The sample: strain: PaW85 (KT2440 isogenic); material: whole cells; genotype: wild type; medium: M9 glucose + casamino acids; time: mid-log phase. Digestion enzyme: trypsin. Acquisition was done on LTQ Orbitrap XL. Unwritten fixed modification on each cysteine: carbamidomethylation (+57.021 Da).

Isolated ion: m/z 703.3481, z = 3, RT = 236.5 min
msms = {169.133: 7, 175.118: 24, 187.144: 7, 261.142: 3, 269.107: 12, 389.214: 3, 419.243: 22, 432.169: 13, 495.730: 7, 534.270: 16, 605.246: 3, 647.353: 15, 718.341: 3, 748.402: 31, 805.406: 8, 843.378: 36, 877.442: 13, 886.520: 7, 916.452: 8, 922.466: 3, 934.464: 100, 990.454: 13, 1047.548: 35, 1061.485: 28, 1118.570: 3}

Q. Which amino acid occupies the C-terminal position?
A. Arginine [R].

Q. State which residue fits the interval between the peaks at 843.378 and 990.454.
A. The gap comes to 147.076. The residue that fits is phenylalanine (F), residue mass 147.068.

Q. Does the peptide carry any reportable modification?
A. Nope.

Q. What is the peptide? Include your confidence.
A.
1. MHYPSLNFALGETIDMLR: secure, 99%

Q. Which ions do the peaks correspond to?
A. 175.118 y1+ +R; 419.243 y3+ +ML; 534.270 y4+ +D; 647.353 y5+ +I; 748.402 y6+ +T; 877.442 y7+ +E; 934.464 y8+ +G; 1047.548 y9+ +L; 269.107 b2+ +MH; 432.169 b3+ +Y; 843.378 b7+; 990.454 b8+ +F; 495.730 b8++; 1061.485 b9+ +A; 916.452 y8-H2O+; 389.214 internal-FALG

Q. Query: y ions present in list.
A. y1, y3, y4, y5, y6, y7, y8 and y9.